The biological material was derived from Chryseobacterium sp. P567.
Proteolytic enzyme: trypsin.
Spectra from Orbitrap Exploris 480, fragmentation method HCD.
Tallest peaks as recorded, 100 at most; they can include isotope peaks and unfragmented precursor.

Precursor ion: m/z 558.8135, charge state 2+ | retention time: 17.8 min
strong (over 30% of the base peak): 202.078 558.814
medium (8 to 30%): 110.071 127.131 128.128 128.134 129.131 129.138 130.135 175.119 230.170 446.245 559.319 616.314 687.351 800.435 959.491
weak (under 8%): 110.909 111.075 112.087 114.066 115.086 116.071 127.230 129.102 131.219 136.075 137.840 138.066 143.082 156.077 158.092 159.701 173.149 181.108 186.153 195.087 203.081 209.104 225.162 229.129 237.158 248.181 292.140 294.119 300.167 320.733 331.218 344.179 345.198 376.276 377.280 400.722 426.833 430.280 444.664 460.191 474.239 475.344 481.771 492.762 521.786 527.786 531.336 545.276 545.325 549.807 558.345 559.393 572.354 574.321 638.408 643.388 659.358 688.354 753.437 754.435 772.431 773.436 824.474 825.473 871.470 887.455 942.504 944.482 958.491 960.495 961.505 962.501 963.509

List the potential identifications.
* (tmt)-DEAAALAAR: confident, 99%

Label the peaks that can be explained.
[(175.119, "y1"), (430.280, "y4"), (572.354, "y6"), (643.388, "y7"), (772.431, "y8"), (345.198, "b1"), (474.239, "b2"), (545.276, "b3"), (616.314, "b4"), (687.351, "b5"), (800.435, "b6"), (871.470, "b7"), (942.504, "b8"), (158.092, "y1-NH3"), (229.129, "y2-NH3"), (300.167, "y3-NH3"), (446.245, "a2"), (659.358, "a5"), (549.807, "precursor-H2O²⁺"), (558.814, "precursor²⁺"), (115.086, "AA-CO internal"), (143.082, "AA internal"), (112.087, "Imm-R-NH3"), (230.170, "whole tag"), (127.131, "reporter ion"), (128.128, "reporter ion"), (128.134, "reporter ion"), (129.131, "reporter ion"), (129.138, "reporter ion"), (130.135, "reporter ion"), (559.319, "precursor²⁺ iso1"), (688.354, "b5 iso1"), (773.436, "y8 iso1")]

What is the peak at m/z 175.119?
The ion y1 accounts for m/z 175.119: the last residue (R), charge 1+.

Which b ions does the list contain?
b1, b2, b3, b4, b5, b6, b7 and b8.

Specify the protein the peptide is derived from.
Carbamoyl phosphate synthase large chain (carB, A0A411DKQ7, Chryseobacterium indologenes), residues 949 to 957.